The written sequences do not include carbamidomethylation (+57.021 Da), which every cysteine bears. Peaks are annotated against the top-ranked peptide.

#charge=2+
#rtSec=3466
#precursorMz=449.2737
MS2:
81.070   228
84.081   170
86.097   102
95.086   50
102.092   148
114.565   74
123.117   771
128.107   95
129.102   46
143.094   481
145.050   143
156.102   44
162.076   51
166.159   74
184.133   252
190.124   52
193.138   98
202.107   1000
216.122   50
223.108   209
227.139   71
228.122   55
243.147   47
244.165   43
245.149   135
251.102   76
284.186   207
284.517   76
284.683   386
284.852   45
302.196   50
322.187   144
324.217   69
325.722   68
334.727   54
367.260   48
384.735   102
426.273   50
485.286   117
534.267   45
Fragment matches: nothing assigned
Ranked matches: no confident match
Observed mass: 896.533 Da

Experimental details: Organism: Mus musculus. Sample conditions: strain: C57BL/6; material: jejunum enterocytes. Cleaved with trypsin. The fragmentation method was HCD.